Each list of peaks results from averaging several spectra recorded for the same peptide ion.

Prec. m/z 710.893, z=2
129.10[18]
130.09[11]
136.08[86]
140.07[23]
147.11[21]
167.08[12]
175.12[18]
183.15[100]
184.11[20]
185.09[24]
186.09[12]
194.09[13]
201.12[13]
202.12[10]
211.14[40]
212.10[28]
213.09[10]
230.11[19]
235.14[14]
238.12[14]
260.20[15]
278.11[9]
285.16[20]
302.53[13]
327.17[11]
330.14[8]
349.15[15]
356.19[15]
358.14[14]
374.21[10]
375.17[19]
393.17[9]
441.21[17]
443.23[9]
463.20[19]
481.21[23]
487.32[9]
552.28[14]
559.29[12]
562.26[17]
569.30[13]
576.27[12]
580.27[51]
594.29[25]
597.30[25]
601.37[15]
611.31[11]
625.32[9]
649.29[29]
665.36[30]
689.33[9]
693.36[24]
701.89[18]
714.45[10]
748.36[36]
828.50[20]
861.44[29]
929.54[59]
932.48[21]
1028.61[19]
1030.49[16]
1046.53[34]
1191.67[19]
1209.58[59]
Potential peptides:
1. QTYVTNLNNLIK | near certain, 99%
Modified residues: none | Calculated monoisotopic mass: 1419.7722 Da | Matched intensity: 33% | Cleavages seen: 9 of 11
Labelled peaks: y1-H2O 129.10 | y1-NH3 130.09 | imm. Y 136.08 | y1 147.11 | a2 202.12 | b2-H2O 212.10 | b2-NH3 213.09 | b2 230.11 | y2 260.20 | b3-H2O 375.17 | b3 393.17 | internal TNLN 443.23 | y4 487.32 | y5 601.37 | b6-H2O 689.33 | prec-H2O++ 701.89 | y6 714.45 | y7 828.50 | y8 929.54 | y9 1028.61 | b9-H2O 1030.49 | y10 1191.67

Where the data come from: Sample from Escherichia coli. The fragments were produced by HCD.